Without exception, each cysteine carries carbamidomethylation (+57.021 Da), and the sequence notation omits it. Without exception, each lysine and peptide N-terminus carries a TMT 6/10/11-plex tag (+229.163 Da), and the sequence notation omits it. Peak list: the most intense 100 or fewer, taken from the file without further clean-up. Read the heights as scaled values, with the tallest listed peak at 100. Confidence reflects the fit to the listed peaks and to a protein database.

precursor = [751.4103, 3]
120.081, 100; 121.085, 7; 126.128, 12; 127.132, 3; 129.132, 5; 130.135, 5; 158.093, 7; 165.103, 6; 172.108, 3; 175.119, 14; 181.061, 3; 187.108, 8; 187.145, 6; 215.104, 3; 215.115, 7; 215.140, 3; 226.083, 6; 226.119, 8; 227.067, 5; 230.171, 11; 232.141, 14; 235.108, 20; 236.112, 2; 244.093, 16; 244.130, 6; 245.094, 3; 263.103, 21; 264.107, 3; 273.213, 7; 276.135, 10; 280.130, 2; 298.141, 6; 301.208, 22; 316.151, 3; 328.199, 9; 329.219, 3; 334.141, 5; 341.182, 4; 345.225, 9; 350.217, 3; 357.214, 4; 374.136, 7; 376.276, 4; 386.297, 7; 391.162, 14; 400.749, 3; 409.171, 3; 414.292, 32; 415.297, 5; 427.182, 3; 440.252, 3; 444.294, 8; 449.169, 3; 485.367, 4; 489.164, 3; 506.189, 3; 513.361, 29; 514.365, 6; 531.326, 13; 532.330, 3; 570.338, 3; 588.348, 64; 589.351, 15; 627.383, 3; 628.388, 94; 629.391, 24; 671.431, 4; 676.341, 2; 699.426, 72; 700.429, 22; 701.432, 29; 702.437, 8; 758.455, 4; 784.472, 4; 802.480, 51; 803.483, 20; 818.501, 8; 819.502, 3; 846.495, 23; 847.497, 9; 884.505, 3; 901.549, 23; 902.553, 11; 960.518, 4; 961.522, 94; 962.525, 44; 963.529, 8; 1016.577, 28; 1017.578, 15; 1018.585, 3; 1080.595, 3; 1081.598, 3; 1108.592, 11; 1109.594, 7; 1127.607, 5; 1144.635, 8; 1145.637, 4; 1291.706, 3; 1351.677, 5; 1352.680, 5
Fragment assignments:
175.119  y1 +R
232.141  y2 +G
345.225  y3 +L
444.294  y4 +V
531.326  y5 +S
588.348  y6 +G
701.432  y7 +L
802.480  y8 +T
901.549  y9 +V
1016.577  y10 +D
1144.635  y11 +Q
1291.706  y12 +F
301.208  b1 +A
414.292  b2 +L
513.361  b3 +V
628.388  b4 +D
699.426  b5 +A
846.495  b6 +F
961.522  b7 +D
1108.592  b8 +F
1351.677  b10 +QD
158.093  y1-NH3
215.115  y2-NH3
328.199  y3-NH3
570.338  y6-H2O
784.472  y8-H2O
1127.607  y11-NH3
273.213  a1
386.297  a2
485.367  a3
671.431  a5
818.501  a6
1080.595  a8
187.108  int SV
187.145  int TL-CO
215.104  int VD
215.140  int TL
226.119  int GSV-H2O
235.108  int FD-CO
244.093  int QD
244.130  int GSV
263.103  int FD
276.135  int FQ
298.141  int DVT-H2O
316.151  int DVT
334.141  int DAF
357.214  int LGSV
391.162  int DFQ
449.169  int DAFD
506.189  int DFQD
120.081  imm F
230.171  intact tag
126.128  reporter ion
127.132  reporter ion
129.132  reporter ion
130.135  reporter ion
121.085  imm F iso1
236.112  int FD-CO iso1
264.107  int FD iso1
415.297  b2 iso1
514.365  b3 iso1
532.330  y5 iso1
589.351  y6 iso1
629.391  b4 iso1
700.429  b5 iso1
702.437  y7 iso1
803.483  y8 iso1
819.502  a6 iso1
847.497  b6 iso1
902.553  y9 iso1
962.525  b7 iso1
963.529  b7 iso2
1017.578  y10 iso1
1018.585  y10 iso2
1081.598  a8 iso1
1109.594  b8 iso1
1145.637  y11 iso1
1352.680  b10 iso1
Call: ALVDAFDFQDVTLGSVLGR (near certain)
Modifications: only the fixed ones | Monoisotopic mass: 2251.2051 Da | Error: +1.7 ppm | Protein match: Peroxisomal acyl-coenzyme A oxidase 1 (ACOX1, Q15067) | Residues: 605-623 | Neutral mass: 2251.209 Da | Termini: one end was not made by the enzyme | Residues whose order the peaks leave open: none

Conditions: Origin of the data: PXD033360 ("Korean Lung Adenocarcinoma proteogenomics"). Material from Homo sapiens was analysed. Experimental condition: material: lung tissue; clinical group: never-smoker lung adenocarcinoma without EGFR or ALK alteration; extract: tryptic peptides, high-pH reversed-phase fraction, global proteome; fraction: 8. Protease for the digest: trypsin. Run on Q Exactive, fragmented with HCD.